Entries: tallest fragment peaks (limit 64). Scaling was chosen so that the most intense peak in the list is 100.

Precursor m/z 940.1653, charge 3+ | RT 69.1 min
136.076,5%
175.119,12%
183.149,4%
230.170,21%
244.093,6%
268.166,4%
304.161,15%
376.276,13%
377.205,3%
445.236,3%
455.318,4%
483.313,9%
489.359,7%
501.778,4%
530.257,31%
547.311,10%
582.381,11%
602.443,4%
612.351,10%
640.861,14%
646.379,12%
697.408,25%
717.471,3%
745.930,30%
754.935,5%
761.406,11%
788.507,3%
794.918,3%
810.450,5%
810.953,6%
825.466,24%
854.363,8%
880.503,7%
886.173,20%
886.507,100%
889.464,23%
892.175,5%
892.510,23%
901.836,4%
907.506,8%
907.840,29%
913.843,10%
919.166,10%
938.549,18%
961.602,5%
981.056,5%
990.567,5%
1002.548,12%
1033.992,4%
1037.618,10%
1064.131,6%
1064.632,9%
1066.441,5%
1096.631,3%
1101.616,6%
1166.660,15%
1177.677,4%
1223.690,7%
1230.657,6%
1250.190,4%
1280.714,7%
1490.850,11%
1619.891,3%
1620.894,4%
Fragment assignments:
175.119: y(1) +R
304.161: y(2) +E
530.257: y(4) +PE
794.918: y(12)++
377.205: b(1) +[TMT6plex]-M[Oxidation]
547.311: b(3) +GL
646.379: b(4) +V
761.406: b(5) +D
889.464: b(6) +Q
1002.548: b(7) +L
1101.616: b(8) +V
1230.657: b(9) +E
1223.690: y(9)-H3PO4
612.351: y(9)-H3PO4++
1280.714: y(10)-H3PO4
640.861: y(10)-H3PO4++
697.408: y(11)-H3PO4++
1490.850: y(12)-H3PO4
745.930: y(12)-H3PO4++
1619.891: y(13)-H3PO4
810.450: y(13)-H3PO4++
483.313: b(3)-CH4SO
582.381: b(4)-CH4SO
825.466: b(6)-CH4SO
938.549: b(7)-CH4SO
1037.618: b(8)-CH4SO
1166.660: b(9)-CH4SO
907.506: precursor-H3PO4+++
268.166: internal PLG
230.170: cleaved tag
810.953: y(13)-H3PO4++ isotope
1620.894: y(13)-H3PO4 isotope
ID: [TMT6plex]-M[Oxidation]GLVDQLVEPLGPGIK[TMT6plex]S[Phospho]PEER
Confidence: near certain
Lower-ranked matches: n/a
PTMs: a TMT 6/10/11-plex tag on the N-terminus, oxidation on M1, a TMT 6/10/11-plex tag on K16 and phosphorylation on S17 | Chemical formula: C115[13C]8H207N28[15N]2O40PS | Monoisotopic mass: 2817.4753 Da | Precursor mass error: -0.4 ppm | Bond coverage: 11 of 20 | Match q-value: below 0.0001 | Species: Mus musculus | Precursor neutral mass: 2817.474 Da

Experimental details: organism=Mus musculus. Recorded for this sample: strain: C57BL/6J; material: quadriceps muscle; extract: TiO2 phosphopeptide enrichment (acetyl-lysine flow-through); sex: male; mixed groups: young, aged, aged + Corylin, pooled reference. The protease here was trypsin. Acquisition was done on Orbitrap Fusion Lumos.